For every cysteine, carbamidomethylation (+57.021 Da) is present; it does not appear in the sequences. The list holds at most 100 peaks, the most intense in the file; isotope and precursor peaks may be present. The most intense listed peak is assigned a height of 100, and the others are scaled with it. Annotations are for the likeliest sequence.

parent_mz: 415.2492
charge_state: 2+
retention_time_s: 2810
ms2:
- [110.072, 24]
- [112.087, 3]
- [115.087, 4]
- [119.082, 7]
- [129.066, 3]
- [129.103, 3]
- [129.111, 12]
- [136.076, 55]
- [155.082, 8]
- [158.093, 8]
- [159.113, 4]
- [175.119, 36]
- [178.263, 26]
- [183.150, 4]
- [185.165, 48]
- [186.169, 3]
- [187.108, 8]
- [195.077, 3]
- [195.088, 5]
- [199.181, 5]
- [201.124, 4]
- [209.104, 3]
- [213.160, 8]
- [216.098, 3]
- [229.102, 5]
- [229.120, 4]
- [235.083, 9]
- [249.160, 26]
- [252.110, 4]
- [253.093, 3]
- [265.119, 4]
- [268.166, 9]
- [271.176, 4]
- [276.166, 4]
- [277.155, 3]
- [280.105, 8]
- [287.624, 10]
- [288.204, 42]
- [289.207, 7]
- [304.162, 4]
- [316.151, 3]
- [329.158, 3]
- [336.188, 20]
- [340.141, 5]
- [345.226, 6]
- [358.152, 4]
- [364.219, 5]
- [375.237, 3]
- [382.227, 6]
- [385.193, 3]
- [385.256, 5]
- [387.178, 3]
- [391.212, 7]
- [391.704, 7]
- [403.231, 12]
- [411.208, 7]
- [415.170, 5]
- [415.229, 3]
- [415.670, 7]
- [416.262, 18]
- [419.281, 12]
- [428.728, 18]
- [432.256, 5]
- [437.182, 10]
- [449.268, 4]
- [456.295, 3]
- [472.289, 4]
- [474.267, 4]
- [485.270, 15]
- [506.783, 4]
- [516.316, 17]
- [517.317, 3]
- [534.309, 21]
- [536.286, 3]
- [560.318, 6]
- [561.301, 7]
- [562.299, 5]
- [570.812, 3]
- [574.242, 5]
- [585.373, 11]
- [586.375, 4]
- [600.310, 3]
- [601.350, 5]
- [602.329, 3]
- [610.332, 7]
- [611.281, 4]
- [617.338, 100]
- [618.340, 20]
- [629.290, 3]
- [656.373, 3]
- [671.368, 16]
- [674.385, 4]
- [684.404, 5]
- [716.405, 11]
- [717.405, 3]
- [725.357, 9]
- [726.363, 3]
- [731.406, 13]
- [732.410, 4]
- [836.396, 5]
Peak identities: 112.087 is Imm-R-NH3 | 158.093 is y1-NH3 | 175.119 is y1 | 185.165 is a2 | 186.169 is a2 isotope | 213.160 is b2 | 216.098 is GAS internal | 271.176 is y2-NH3 | 288.204 is y2 | 289.207 is y2 isotope | 345.226 is y3 | 432.256 is y4 | 485.270 is b6 | 560.318 is y6 | 600.310 is y7-NH3 | 617.338 is y7 | 618.340 is y7 isotope | 716.405 is y8 | 717.405 is y8 isotope
Assignment: LVGGASGLR
Est. probability: 0.99
Formula: C35H64N12O11
Monoisotopic mass: 828.4818 Da
Precursor error: +2.5 ppm
Bond coverage: 7 of 8
Measured neutral mass: 828.484 Da
Order not fixed by the main ion series: G4-A5

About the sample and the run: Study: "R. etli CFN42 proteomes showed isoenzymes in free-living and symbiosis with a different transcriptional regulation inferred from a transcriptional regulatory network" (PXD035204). The specimen is from Rhizobium etli CFN 42. Experimental condition: strain: CFN42; material: free-living cells; setting: free-living culture; time: 6 h growth; medium: minimal medium with ammonium chloride and succinate. For digestion, trypsin was used. The instrument in this experiment was LTQ; ions were fragmented by HCD.